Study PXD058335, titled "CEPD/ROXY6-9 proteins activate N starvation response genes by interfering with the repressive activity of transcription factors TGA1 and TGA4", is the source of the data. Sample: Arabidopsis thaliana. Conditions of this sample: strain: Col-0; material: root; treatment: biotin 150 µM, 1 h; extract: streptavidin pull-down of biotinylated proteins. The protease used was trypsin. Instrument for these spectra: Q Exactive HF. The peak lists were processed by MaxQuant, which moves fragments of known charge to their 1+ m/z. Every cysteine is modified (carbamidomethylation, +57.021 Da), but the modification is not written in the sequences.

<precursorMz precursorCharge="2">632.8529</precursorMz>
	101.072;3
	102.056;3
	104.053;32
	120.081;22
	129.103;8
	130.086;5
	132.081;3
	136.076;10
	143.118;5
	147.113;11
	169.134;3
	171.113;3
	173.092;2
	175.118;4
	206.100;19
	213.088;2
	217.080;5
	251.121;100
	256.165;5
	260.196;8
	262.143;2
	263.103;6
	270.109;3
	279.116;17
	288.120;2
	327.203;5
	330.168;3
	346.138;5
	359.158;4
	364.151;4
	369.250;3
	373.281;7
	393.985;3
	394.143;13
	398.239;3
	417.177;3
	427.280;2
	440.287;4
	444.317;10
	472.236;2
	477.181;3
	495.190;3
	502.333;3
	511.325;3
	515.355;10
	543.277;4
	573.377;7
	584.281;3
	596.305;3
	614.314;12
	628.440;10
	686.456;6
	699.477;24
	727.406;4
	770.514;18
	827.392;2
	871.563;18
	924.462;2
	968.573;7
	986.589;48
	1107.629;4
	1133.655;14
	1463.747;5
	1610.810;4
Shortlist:
1. MFDTAALAALLK	secure
Mods: none; Formula: C58H97N13O16S; Error: +1.2 ppm; Explained intensity: 76%; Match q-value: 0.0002
Matched peaks:
a2: 251.121
y10: 986.589
immonium M: 104.053
y7: 699.477
immonium F: 120.081
y8: 770.514
y9: 871.563
b2: 279.116
y11: 1133.655
b3: 394.143
y1: 147.113
y6: 628.440
y4: 444.317
y5: 515.355
y1-H2O: 129.103
y2: 260.196
y10-H2O: 968.573
y3: 373.281
int FD: 263.103
int AAL: 256.165
int DT: 217.080
int FDT-H2O: 346.138
y1-NH3: 130.086
int AALA: 327.203
int DTAA: 359.158
int FDT: 364.151
int DTA-H2O: 270.109
b4: 495.190
int LAAL: 369.250
b4-H2O: 477.181
y9-H2O 2+: 427.280
int TA: 173.092
int DTA: 288.120